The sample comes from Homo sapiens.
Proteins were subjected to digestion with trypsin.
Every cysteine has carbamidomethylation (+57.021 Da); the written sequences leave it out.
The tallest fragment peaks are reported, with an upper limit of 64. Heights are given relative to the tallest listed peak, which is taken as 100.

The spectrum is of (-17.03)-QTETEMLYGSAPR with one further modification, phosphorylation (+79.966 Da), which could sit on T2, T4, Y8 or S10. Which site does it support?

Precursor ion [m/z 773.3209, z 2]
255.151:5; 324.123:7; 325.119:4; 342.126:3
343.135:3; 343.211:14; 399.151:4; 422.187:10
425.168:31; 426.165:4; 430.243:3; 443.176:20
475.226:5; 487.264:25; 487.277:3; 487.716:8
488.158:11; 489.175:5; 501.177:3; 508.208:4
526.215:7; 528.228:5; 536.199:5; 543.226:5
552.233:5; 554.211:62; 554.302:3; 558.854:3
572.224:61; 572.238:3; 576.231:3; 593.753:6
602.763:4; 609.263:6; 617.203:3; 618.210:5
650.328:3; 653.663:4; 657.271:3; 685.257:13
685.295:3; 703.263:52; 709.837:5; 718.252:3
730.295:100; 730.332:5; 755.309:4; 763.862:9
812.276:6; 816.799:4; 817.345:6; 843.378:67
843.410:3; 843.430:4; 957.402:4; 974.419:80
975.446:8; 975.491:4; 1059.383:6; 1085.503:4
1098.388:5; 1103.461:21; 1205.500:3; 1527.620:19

Modification site Y8, peptide (-17.03)-QTETEMLY(+79.97)GSAPR. y4 at 430.243, y5 at 487.264 and b8 at 1059.383 can be matched with the modification on Y8, but not with it on S10. The assignment to Y8 agrees with y6 at 730.295, y7 at 843.378 and y8 at 974.419, while the assignment to T4 does not. The assignment to Y8 agrees with y6 at 730.295, y7 at 843.378 and y8 at 974.419, while the assignment to T2 does not.

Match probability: 0.99
Ions assigned:
324.12 b3-H2O
342.13 b3
343.21 y3
422.19 y7 2+
425.17 b4-H2O
430.24 y4
443.18 b4
475.23 int TEML
487.26 y5
487.72 y8 2+
501.18 int LY(+79.97)GS
543.23 y9-H2O 2+
552.23 y9 2+
554.21 b5-H2O
572.22 b5
593.75 y10-H2O 2+
602.76 y10 2+
617.20 int EMLY(+79.97)
685.26 b6-H2O
703.26 b6
730.30 y6
843.38 y7
957.40 y8-NH3
974.42 y8
1059.38 b8
1098.39 b9-H2O
1103.46 y9